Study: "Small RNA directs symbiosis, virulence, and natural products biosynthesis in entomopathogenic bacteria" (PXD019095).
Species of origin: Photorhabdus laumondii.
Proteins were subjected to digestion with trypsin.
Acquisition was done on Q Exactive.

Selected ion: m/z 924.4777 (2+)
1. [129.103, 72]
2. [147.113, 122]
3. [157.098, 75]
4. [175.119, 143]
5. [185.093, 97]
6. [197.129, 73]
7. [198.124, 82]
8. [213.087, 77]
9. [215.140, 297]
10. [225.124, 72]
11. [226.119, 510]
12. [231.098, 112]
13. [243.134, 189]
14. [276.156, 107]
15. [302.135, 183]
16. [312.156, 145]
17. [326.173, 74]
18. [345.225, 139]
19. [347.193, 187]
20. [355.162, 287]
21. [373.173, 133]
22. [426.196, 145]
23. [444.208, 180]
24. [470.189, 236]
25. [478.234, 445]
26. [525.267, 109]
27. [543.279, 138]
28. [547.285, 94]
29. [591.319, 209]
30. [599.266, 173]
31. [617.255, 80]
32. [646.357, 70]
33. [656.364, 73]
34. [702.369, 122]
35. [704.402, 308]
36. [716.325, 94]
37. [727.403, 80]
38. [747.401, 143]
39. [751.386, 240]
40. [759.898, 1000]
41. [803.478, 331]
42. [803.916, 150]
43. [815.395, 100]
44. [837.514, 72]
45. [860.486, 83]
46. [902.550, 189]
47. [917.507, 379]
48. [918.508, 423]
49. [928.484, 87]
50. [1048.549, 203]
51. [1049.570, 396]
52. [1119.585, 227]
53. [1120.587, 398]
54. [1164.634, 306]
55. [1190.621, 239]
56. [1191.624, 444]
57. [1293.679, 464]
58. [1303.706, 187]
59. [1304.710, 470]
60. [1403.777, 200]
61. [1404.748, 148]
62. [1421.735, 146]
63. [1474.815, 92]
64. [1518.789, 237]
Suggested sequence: ELSPQEDFVVLIMAEK - almost certain
Mods: none
Calculated monoisotopic mass: 1846.9387 Da
Precursor mass error: +1.2 ppm
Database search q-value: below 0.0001
Protein match: Iron-regulated protein (GPY51_00955, A0A6L9JE22)
Order not shown by the fragments: E1-L2, D7-V9
Peak labels:
mz,ion
129.103,y1-H2O
147.113,y1
157.098,SP-CO internal
185.093,SP internal
198.124,PQ-CO internal
215.140,a2
225.124,b2-H2O
226.119,PQ internal
243.134,b2
276.156,y2
312.156,b3-H2O
347.193,y3
355.162,PQE internal
470.189,PQED internal
478.234,y4
591.319,y5
617.255,PQEDF internal
702.369,y12-H2O 2+
704.402,y6
716.325,PQEDFV internal
751.386,y13-NH3 2+
759.898,y13 2+
803.478,y7
1164.634,y10
1293.679,y11
1421.735,y12
1518.789,y13
Another precursor seems to contribute: TEAAAVLAAMGLTVSDAVR [z=2] - y1 175.119, b2 231.098, b3 302.135, y3 345.225, b4 373.173, b5 444.208, b6 543.279, y5 547.285, y6 646.357, b7 656.364, b8 727.403, y7 747.401, y8 860.486, y9 917.507, y10 1048.549, y11 1119.585, y12 1190.621, y13 1303.706